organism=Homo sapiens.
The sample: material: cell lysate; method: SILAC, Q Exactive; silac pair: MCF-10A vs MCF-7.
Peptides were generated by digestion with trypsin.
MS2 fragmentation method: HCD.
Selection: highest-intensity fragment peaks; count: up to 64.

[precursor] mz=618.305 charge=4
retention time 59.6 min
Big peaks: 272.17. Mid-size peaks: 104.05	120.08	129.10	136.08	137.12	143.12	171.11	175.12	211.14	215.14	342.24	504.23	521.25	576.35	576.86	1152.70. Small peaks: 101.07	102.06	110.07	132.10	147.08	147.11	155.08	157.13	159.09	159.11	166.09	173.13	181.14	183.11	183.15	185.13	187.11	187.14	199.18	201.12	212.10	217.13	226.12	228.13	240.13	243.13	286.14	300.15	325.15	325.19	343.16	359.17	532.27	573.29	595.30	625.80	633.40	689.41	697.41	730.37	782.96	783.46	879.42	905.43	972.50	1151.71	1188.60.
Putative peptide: KFMNPFNMPNLYQKLESDPR picked at isotope +1 (prob. 85%)
PTMs: none; Bond coverage: 6 of 19; From protein: Stress-induced-phosphoprotein 1 (STIP1, P31948); Position in protein: 123-142
Peaks accounted for: immonium Q at 101.07, immonium E at 102.06, immonium M at 104.05, immonium F at 120.08, immonium Y at 136.08, y1 at 175.12, y2 at 272.17, internal-PNL at 325.19, internal-NPF at 359.17, b4-NH3 at 504.23, b4 at 521.25, y12++ at 730.37, b7 at 879.42, y8 at 972.50